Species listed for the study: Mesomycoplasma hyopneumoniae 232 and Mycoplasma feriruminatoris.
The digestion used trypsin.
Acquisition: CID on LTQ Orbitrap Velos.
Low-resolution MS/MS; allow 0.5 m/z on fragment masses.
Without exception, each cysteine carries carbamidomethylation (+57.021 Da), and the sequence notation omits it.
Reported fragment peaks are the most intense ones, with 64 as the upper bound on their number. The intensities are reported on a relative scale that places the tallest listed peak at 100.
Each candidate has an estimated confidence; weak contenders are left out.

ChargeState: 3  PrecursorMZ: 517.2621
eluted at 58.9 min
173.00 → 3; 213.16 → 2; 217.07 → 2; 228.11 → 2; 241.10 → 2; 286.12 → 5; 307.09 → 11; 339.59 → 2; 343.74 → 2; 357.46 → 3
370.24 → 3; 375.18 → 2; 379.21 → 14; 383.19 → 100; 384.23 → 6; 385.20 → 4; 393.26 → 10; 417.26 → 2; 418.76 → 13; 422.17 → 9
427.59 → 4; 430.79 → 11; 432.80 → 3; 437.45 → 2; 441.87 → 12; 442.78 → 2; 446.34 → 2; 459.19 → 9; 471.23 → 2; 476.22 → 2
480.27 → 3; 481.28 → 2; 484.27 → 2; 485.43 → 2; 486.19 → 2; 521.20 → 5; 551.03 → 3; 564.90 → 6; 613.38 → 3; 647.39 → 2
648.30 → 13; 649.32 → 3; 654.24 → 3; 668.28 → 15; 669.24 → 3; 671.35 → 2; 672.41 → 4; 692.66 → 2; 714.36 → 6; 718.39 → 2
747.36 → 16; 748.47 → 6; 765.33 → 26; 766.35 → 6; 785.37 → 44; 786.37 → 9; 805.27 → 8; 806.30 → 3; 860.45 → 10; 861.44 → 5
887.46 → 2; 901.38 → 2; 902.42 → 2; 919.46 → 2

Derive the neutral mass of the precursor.
By the relation M = (m/z − 1.00728) × 3, M is 1548.764 Da.

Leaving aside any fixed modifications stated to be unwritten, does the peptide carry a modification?
No.

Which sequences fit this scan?
1. LREISDAPFVDCK (99%)

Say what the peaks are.
307.09: y2, 383.19: y6(2+), 393.26: b7(2+), 418.76: y7(2+), 422.17: y3, 441.87: b8(2+), 521.20: y4, 564.90: b10(2+), 668.28: y5, 669.24: y5+i, 714.36: b6, 747.36: y6-18, 748.47: y6-18+i, 765.33: y6, 766.35: y6+i, 785.37: b7, 786.37: b7+i

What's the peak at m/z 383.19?
m/z 383.19 is y6(2+): the last 6 residues (PFVDCK), charge 2+.